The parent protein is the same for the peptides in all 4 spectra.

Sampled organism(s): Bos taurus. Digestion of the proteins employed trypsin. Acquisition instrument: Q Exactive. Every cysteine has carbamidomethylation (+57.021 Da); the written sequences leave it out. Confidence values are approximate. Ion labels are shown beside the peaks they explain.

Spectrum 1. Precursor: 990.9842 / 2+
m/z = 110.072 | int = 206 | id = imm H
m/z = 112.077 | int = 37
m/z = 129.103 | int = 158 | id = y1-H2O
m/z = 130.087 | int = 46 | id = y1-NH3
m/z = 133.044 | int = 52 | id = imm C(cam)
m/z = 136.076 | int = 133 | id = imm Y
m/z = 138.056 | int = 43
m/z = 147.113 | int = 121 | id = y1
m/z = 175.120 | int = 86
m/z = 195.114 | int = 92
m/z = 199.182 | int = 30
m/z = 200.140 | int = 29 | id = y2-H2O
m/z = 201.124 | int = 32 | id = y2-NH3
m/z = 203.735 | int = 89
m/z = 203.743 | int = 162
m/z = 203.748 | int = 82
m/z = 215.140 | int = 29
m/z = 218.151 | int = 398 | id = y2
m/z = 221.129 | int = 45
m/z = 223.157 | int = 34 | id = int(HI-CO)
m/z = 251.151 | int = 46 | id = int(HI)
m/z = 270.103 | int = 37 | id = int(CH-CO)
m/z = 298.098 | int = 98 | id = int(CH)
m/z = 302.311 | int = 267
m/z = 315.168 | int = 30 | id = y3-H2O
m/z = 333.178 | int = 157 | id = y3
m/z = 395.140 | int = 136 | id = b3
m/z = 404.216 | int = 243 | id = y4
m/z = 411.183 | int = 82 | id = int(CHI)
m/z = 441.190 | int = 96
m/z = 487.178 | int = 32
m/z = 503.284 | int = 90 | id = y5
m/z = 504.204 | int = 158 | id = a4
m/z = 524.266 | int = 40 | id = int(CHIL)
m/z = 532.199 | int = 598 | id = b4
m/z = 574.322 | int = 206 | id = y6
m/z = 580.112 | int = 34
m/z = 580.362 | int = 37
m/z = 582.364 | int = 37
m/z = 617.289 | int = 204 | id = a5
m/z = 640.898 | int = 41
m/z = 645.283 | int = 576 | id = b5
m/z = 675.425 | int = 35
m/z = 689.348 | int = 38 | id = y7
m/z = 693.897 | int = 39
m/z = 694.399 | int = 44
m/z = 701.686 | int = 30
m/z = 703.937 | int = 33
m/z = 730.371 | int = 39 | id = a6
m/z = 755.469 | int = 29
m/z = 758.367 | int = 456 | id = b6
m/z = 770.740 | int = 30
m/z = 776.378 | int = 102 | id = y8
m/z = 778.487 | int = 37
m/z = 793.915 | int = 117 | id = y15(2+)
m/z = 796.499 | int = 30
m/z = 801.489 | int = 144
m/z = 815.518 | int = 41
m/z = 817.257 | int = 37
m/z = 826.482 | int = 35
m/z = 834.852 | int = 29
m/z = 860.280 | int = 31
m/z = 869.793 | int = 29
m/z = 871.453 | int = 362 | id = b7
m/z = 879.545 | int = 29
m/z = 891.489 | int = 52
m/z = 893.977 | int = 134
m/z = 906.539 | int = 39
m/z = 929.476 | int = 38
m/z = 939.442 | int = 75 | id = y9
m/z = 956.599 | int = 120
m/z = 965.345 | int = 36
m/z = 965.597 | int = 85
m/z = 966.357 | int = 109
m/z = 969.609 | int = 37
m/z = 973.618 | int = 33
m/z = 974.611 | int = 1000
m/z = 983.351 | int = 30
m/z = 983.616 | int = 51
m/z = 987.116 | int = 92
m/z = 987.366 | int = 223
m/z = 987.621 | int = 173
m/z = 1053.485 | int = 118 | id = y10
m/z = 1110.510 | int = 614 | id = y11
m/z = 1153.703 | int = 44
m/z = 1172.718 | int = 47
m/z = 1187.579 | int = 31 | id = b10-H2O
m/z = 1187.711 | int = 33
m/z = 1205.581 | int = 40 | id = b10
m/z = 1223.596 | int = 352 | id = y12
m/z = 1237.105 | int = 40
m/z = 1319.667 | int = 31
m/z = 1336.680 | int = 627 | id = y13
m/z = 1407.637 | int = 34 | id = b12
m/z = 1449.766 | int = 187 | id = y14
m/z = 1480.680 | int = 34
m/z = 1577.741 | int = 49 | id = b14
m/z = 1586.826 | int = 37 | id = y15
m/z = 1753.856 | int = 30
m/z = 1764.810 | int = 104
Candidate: AYCHILLGNYSDAVADAK (very strong, 99%)

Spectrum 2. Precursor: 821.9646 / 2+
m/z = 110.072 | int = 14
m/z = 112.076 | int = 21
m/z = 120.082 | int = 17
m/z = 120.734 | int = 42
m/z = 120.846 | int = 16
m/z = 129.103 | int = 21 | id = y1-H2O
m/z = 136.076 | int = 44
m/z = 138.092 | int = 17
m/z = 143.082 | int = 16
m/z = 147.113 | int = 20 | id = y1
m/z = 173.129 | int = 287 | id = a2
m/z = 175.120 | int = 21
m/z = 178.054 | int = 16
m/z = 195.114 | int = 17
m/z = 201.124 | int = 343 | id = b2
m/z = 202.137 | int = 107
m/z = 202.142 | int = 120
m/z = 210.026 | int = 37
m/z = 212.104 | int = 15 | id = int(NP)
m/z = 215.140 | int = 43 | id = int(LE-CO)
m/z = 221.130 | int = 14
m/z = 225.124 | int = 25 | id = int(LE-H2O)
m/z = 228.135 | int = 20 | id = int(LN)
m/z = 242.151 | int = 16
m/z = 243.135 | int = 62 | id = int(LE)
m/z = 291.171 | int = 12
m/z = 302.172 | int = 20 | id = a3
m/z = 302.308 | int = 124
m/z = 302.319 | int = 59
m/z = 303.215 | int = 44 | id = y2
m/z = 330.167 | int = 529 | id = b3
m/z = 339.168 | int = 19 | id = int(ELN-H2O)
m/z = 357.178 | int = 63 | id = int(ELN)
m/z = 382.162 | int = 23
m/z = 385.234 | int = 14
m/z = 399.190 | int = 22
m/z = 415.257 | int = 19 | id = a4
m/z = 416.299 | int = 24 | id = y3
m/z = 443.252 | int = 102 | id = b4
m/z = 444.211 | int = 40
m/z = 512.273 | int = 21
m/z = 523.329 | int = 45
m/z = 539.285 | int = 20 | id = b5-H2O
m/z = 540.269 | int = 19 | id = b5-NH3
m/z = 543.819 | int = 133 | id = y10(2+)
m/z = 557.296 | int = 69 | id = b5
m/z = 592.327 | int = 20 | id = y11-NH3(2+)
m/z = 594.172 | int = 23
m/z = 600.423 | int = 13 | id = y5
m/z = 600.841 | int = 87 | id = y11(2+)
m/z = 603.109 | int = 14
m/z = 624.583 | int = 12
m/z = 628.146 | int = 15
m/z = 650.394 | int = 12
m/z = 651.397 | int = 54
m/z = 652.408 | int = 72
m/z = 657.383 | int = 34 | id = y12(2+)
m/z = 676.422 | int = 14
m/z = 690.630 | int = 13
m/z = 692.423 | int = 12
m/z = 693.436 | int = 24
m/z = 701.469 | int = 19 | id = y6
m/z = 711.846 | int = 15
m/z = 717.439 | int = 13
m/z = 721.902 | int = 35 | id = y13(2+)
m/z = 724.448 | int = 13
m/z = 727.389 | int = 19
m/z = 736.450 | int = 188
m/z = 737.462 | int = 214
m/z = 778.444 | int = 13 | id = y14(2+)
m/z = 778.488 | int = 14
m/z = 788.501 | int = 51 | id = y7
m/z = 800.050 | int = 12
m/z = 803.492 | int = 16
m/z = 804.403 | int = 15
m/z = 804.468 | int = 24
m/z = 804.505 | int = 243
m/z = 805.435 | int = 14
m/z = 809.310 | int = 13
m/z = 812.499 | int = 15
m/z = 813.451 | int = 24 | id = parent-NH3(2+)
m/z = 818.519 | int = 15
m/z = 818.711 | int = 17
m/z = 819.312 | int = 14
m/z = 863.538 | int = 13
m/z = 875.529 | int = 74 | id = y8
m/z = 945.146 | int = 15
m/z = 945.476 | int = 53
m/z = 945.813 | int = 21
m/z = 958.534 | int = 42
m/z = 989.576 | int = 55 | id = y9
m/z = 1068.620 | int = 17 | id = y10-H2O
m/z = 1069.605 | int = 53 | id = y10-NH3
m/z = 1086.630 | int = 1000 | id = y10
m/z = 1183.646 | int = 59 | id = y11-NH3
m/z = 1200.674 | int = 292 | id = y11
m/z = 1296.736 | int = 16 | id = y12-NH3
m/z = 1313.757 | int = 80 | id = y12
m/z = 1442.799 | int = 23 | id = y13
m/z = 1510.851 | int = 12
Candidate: SLELNPNSSTALLRK (very strong, 99%)

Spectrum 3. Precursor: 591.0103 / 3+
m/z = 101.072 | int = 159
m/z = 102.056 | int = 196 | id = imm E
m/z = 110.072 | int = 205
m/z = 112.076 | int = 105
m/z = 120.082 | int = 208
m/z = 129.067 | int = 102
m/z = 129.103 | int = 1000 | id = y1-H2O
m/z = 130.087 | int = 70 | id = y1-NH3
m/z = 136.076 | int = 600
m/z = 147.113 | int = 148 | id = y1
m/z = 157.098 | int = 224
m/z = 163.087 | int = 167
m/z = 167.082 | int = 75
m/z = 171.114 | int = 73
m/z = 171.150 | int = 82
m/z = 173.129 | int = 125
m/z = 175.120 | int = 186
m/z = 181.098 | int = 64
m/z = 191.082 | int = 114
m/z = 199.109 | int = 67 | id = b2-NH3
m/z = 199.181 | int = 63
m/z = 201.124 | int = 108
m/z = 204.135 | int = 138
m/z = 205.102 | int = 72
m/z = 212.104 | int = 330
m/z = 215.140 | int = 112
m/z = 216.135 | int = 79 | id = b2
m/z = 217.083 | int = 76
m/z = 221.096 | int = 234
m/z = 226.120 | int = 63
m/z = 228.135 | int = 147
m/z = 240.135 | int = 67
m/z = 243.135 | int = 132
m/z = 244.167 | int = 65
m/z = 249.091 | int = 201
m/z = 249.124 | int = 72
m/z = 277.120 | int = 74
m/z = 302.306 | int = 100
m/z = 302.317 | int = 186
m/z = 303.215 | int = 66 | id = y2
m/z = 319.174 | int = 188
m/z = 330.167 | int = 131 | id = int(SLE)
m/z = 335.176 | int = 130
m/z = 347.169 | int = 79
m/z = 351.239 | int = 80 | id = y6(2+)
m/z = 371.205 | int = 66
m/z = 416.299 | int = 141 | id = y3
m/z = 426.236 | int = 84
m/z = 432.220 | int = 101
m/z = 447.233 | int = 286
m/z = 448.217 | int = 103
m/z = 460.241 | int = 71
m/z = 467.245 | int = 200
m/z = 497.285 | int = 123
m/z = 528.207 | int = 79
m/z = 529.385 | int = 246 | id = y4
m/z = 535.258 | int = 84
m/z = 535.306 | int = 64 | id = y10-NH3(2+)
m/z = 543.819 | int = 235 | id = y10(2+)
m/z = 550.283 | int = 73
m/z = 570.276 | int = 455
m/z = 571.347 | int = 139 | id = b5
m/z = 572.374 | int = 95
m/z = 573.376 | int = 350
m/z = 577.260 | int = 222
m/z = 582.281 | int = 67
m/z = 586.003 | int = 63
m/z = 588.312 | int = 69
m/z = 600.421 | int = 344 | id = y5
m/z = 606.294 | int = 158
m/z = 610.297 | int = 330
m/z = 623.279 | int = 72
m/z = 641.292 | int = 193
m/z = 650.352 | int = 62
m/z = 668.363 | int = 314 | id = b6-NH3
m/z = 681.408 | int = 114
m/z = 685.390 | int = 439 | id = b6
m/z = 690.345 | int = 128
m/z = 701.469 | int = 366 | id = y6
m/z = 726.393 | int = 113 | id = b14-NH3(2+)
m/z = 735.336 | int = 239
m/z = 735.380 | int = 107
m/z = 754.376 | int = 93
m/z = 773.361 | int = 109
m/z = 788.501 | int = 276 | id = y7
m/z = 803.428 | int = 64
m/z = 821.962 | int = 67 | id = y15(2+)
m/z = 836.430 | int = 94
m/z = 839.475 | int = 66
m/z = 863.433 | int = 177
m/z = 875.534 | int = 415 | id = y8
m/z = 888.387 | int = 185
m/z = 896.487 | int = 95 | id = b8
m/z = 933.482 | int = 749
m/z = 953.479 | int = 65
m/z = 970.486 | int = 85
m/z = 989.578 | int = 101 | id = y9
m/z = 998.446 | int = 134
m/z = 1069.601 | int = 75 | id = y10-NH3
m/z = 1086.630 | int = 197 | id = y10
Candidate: KSLELNPNSSTALLRK (very strong, 99%)

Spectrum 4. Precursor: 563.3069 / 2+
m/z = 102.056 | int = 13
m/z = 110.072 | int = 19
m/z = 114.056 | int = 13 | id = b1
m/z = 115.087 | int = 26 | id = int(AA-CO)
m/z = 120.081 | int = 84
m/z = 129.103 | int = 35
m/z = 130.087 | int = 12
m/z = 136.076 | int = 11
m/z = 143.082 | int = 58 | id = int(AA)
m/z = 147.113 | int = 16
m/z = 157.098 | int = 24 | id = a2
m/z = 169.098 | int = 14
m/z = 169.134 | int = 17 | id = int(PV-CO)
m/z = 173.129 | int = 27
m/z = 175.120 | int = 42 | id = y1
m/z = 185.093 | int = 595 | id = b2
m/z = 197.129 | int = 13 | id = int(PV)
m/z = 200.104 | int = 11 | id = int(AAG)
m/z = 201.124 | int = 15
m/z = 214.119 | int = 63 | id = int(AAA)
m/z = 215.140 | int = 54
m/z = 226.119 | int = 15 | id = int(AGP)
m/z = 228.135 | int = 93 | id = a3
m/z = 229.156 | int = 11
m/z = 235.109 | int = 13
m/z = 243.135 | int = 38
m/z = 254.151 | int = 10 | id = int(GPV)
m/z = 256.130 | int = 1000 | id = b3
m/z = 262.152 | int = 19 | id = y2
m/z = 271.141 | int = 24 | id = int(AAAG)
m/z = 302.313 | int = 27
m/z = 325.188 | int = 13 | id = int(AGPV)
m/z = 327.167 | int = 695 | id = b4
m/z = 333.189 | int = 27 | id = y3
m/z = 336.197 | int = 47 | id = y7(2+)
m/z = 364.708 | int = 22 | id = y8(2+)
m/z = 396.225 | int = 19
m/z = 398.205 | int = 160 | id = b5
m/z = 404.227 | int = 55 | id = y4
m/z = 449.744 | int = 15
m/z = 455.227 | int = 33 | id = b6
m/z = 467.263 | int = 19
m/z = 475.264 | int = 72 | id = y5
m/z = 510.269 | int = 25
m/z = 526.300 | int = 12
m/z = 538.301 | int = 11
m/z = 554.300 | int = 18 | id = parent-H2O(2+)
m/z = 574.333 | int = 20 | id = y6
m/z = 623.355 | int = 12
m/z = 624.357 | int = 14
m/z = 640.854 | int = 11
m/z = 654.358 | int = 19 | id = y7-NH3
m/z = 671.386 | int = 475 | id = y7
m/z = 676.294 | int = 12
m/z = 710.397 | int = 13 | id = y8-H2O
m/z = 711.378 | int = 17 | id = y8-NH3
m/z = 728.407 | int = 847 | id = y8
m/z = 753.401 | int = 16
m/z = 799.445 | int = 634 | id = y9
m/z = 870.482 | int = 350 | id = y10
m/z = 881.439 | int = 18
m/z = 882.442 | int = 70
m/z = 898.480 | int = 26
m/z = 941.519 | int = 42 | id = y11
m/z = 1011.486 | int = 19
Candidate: (+42.01)-AAAAAGPVAAASR (very strong, 99%)

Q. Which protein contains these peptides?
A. Protein SGT1 homolog (SUGT1, Q2KIK0).

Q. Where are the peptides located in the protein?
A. AAAAAGPVAAASR (2-14), AYCHILLGNYSDAVADAK (53-70), KSLELNPNSSTALLRK (71-86), SLELNPNSSTALLRK (72-86).

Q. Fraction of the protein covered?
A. Together they cover 47 out of 338 residues (14%).